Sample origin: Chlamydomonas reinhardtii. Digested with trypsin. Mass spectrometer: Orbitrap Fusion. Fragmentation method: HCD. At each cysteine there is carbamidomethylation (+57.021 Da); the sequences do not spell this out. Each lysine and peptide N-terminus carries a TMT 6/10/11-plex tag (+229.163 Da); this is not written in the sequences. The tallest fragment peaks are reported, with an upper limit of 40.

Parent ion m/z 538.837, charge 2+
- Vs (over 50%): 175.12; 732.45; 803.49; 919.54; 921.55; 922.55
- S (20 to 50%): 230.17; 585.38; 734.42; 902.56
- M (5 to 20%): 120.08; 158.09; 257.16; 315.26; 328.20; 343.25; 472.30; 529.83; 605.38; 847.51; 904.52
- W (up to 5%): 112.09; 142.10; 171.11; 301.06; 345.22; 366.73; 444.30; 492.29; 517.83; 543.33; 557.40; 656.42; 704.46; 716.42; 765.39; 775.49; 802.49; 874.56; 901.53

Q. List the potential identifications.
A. IELFAVR
P(correct): 99%
Other possibilities: nothing close

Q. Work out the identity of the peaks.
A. 112.09 = immonium R-17; 120.08 = immonium F; 158.09 = y(1)-17; 171.11 = AV internal; 175.12 = y(1); 230.17 = tag ion; 257.16 = y(2)-17; 315.26 = a(1); 328.20 = y(3)-17; 343.25 = b(1); 345.22 = y(3); 444.30 = a(2); 472.30 = b(2); 492.29 = y(4); 529.83 = precursor-18(2+); 585.38 = b(3); 605.38 = y(5); 704.46 = a(4); 732.45 = b(4); 734.42 = y(6); 775.49 = a(5); 803.49 = b(5); 874.56 = a(6); 902.56 = b(6)

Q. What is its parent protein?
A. RanBD1 domain-containing protein (CHLRE_09g394450v5, A0A2K3DD98), residues 177 to 183.

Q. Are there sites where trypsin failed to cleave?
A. None were missed.

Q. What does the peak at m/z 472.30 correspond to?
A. The identity of the m/z 472.30 peak is b(2): the first 2 residues (IE), charge 1+.

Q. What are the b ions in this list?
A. b1, b2, b3, b4, b5 and b6.